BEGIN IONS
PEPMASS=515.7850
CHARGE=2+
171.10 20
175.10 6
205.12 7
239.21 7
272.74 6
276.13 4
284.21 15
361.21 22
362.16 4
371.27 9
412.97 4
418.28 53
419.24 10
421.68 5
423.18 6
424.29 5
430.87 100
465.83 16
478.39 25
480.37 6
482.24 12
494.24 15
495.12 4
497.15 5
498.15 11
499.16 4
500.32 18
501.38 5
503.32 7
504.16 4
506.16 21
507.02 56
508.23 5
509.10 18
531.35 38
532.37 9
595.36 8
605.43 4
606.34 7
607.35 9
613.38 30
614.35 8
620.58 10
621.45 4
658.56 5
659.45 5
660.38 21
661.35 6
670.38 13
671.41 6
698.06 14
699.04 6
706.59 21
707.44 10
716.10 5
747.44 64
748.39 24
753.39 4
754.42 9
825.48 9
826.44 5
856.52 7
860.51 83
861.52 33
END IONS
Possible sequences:
#1 AVLSELGWR	99%
Calculated monoisotopic mass: 1029.5607 Da; Matched intensity: 69%; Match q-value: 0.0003; Residues the ladder does not order: none
Interpreted peaks: 175.10: y1, 361.21: y2, 418.28: y3, 531.35: y4, 660.38: y5, 747.44: y6, 860.51: y7, 430.87: y7++, 480.37: y8++, 171.10: b2, 284.21: b3, 371.27: b4, 500.32: b5, 613.38: b6, 670.38: b7, 856.52: b8, 482.24: b5-H2O, 595.36: b6-H2O, 507.02: precursor-H2O++, 362.16: y2 M+1, 419.24: y3 M+1, 501.38: b5 M+1, 532.37: y4 M+1, 614.35: b6 M+1, 661.35: y5 M+1, 671.41: b7 M+1, 748.39: y6 M+1, 861.52: y7 M+1

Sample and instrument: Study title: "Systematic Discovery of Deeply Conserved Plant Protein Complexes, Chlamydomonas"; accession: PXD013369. The biological material was derived from Chlamydomonas reinhardtii. Proteolysis: trypsin. Fragment m/z values are accurate only to about 0.5.